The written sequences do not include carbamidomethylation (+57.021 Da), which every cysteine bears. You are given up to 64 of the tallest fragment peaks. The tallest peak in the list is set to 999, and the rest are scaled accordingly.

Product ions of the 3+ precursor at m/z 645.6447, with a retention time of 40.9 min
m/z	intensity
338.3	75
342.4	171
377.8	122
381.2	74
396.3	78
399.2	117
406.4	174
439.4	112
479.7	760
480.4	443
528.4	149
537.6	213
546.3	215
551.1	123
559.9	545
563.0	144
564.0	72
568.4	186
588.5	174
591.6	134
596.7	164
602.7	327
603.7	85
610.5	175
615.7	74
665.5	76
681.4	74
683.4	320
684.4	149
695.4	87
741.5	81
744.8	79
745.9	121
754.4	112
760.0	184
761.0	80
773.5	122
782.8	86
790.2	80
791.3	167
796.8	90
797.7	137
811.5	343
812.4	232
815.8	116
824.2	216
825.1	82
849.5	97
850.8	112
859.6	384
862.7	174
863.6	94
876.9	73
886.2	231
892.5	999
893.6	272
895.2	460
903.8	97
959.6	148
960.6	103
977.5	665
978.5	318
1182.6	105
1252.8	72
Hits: {"EGRPFGFADFGAHEQAAK": "secure"}
Modified residues: none
Chemical formula: C87H123N25O26
Error: +2.7 ppm
Explained intensity: 53%
Backbone bonds with an ion: 13 of 17
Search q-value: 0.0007
Source protein: Polyadenylate-binding protein (PABP1D, A0AA51UD16)
Protein positions: 221-238
Measured neutral mass: 1933.912 Da
Residues whose order the peaks leave open: G2-R3, P4-F7
Peak labels: 342.4 is y6++; 377.8 is y7++; 396.3 is b7++; 406.4 is y8++; 479.7 is y9++; 528.4 is y10-H2O++ or y5-H2O; 537.6 is y10++; 546.3 is y5; 563.0 is b10++; 591.6 is b11++; 602.7 is y17+++; 665.5 is y6-H2O; 683.4 is y6; 684.4 is y6 isotope; 695.4 is b13++; 754.4 is y7; 760.0 is b14++; 773.5 is b7-H2O; 791.3 is b7; 796.8 is y15++; 811.5 is y8; 812.4 is y8 isotope; 824.2 is b15++; 859.6 is b16++; 895.2 is b17++; 903.8 is y17++; 977.5 is b9; 978.5 is b9 isotope; 1252.8 is b12

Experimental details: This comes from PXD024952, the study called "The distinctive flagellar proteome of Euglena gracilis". The sample analysed here came from Euglena gracilis. Recorded for this sample: strain: Z1; medium: Hutner's medium; material: flagellar fraction. The proteins underwent trypsin digestion. For these measurements the instrument was LTQ Orbitrap Velos and fragmentation was done by CID. Fragments were measured at unit resolution, so match them within 0.5 m/z.